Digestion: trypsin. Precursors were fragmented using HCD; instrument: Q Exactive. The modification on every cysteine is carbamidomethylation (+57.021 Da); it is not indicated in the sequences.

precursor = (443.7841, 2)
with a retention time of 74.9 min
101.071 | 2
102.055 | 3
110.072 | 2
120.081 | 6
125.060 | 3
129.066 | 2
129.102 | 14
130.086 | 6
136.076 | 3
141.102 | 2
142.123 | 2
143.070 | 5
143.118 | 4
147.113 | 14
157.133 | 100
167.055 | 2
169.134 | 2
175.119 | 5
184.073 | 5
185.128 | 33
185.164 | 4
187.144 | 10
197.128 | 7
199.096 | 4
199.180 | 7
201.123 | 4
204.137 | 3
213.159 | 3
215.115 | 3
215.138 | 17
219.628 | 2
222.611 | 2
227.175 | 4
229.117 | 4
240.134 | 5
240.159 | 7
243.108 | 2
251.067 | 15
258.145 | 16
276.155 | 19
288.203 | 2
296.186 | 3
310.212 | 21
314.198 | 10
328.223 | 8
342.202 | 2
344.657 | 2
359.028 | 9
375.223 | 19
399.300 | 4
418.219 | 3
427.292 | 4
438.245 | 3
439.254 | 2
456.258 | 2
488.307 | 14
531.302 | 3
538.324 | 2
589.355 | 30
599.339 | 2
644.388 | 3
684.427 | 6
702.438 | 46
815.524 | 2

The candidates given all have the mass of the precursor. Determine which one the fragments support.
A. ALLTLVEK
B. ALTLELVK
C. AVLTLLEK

Choice A, ALLTLVEK. Matched b and y ions: 8 for A, 5 for B and 3 for C.

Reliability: firm
Matched peaks:
- y1, 147.113
- y2, 276.155
- y3, 375.223
- y4, 488.307
- y5, 589.355
- y6, 702.438
- y7, 815.524
- b2, 185.128
- y1-H2O, 129.102
- y1-NH3, 130.086
- y2-H2O, 258.145
- y6-H2O, 684.427
- a2, 157.133
- LV-CO internal, 185.164
- LT-CO internal, 187.144
- LT-H2O internal, 197.128
- LL-CO internal, 199.180
- VE-CO internal, 201.123
- LV internal, 213.159
- LT internal, 215.138
- LL internal, 227.175
- VE internal, 229.117
- LLT-H2O internal, 310.212
- LLT internal, 328.223
- LVE internal, 342.202
- LTLV internal, 427.292
- imm E, 102.055